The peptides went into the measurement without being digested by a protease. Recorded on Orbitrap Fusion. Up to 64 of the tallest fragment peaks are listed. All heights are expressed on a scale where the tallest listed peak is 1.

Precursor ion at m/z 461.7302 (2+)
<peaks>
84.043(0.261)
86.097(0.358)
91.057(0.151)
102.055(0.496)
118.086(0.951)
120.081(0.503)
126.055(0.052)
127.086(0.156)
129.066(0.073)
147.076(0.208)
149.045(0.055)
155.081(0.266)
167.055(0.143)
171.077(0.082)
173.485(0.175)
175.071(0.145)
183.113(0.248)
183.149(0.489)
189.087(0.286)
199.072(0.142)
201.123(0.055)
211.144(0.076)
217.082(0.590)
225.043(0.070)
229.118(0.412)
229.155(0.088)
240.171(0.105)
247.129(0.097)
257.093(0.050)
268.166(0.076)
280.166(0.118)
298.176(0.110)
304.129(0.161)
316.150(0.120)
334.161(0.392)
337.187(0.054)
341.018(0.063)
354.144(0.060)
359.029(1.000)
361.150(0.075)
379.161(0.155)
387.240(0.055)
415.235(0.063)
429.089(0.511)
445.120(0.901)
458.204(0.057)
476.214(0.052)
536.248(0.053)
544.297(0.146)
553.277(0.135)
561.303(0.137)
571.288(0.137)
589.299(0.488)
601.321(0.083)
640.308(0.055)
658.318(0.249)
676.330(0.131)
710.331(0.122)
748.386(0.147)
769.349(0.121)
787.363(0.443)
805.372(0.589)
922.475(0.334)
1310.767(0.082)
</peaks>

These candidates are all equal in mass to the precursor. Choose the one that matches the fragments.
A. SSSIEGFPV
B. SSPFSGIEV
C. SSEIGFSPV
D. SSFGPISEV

(D)

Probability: 99%
Peak identities: [(118.086, "y1"), (247.129, "y2"), (334.161, "y3"), (544.297, "y5"), (601.321, "y6"), (748.386, "y7"), (175.071, "b2"), (379.161, "b4"), (476.214, "b5"), (589.299, "b6"), (676.330, "b7"), (805.372, "b8"), (229.118, "y2-H2O"), (316.150, "y3-H2O"), (304.129, "b3-H2O"), (361.150, "b4-H2O"), (458.204, "b5-H2O"), (571.288, "b6-H2O"), (658.318, "b7-H2O"), (787.363, "b8-H2O"), (147.076, "a2"), (561.303, "a6"), (127.086, "internal GP-CO"), (155.081, "internal GP"), (183.113, "internal IS-H2O"), (183.149, "internal PI-CO"), (189.087, "internal SE-CO"), (199.072, "internal SE-H2O"), (201.123, "internal IS"), (211.144, "internal PI"), (217.082, "internal SE"), (268.166, "internal GPI"), (280.166, "internal PIS-H2O"), (298.176, "internal PIS"), (415.235, "internal FGPI"), (84.043, "imm(E-H2O)"), (86.097, "imm(L/I)"), (102.055, "imm(E)"), (120.081, "imm(F)")]